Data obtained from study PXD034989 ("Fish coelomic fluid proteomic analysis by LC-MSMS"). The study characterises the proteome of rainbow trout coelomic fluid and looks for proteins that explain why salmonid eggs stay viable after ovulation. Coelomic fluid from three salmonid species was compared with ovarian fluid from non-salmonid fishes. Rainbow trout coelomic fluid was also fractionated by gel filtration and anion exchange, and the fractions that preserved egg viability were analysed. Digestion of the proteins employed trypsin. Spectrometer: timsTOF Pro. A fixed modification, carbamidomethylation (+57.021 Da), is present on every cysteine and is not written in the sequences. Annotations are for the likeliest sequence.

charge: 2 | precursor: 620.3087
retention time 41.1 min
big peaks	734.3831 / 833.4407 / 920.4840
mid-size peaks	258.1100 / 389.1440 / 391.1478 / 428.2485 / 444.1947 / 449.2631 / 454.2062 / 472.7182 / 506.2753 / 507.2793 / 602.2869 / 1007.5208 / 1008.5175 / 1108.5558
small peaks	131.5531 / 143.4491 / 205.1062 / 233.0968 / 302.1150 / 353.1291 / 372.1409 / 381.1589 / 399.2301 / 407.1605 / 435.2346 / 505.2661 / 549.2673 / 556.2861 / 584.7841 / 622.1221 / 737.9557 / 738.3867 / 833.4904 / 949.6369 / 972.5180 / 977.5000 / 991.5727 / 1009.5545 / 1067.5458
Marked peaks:
b(2): 233.0968
b(3)-H2O: 302.1150
b(4)-H2O: 389.1440
b(4): 407.1605
y(3): 435.2346
y(4): 506.2753
y(6): 734.3831
y(7): 833.4407
y(8): 920.4840
y(9): 1007.5208
y(10): 1108.5558
Possible sequences: {"MTSSVIDAYPR": "high"}
Modifications: none
Chemical formula: C53H86N14O18S
Calculated mass: 1238.5965 Da
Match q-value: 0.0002
Observed mass: 1238.603 Da
Order taken from the database: I6-D7, Y9-R11